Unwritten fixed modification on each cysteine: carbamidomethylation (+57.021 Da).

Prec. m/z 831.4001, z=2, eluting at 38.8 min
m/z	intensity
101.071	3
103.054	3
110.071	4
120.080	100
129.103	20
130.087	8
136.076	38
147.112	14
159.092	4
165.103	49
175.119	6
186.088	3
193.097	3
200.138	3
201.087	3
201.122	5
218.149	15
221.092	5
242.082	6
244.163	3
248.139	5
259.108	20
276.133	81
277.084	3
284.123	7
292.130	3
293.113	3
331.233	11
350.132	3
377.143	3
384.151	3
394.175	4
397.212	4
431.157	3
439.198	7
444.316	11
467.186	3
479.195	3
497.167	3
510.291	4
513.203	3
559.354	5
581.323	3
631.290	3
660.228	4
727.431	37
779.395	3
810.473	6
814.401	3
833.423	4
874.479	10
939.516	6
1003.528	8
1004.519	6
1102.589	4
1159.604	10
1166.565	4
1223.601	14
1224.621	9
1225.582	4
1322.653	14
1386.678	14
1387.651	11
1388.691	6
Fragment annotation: 147.11 [y1] | 218.15 [y2] | 331.23 [y3] | 444.32 [y4] | 559.35 [y5] | 727.43 [y7] | 874.48 [y8] | 1003.53 [y9] | 1166.57 [y10] | 1223.60 [y11] | 1386.68 [y12] | 276.13 [b2] | 439.20 [b3] | 129.10 [y1-H2O] | 130.09 [y1-NH3] | 200.14 [y2-H2O] | 201.12 [y2-NH3] | 810.47 [y8-CH4SO] | 939.52 [y9-CH4SO] | 1159.60 [y11-CH4SO] | 1322.65 [y12-CH4SO] | 259.11 [b2-NH3] | 479.20 [b4-NH3] | 248.14 [a2] | 193.10 [int(YG-CO)] | 221.09 [int(YG)] | 277.08 [int(EM[Oxidation])] | 284.12 [int(PAD)] | 292.13 [int(QY)] | 293.11 [int(YE)] | 350.13 [int(GYE)] | 384.15 [int(YGY)] | 431.16 [int(M[Oxidation]PAD)] | 497.17 [int(GYEM[Oxidation])] | 510.29 [int(PADIL)] | 101.07 [Q immonium] | 120.08 [F immonium] | 136.08 [Y immonium]
Best hit: FQYGYEM[Oxidation]PADILAK - 99%
Molecular formula: C77H112N16O23S; Monoisotopic mass: 1660.7807 Da; Mass error: +3.0 ppm; Matched intensity: 76%; Backbone bonds with an ion: 11 of 13; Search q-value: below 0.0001; Observed mass: 1660.786 Da

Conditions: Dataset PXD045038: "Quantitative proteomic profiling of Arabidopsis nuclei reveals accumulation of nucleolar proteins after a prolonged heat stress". The specimen is from Arabidopsis thaliana. Percoll-gradient nuclei isolation from seedlings; nuclear proteins stacked in SDS-PAGE gel, in-gel trypsin digestion; nanoAcquity nanoLC coupled to Q Exactive Plus, data-dependent acquisition, label-free XIC quantification (Proline). Experimental condition: strain: Col-0; material: seedling nuclei; time: 15-day-old seedlings; medium: MS medium with 1% sucrose; extract: nuclear protein extract. The digest was prepared with trypsin. The measurements were made on Q Exactive Plus.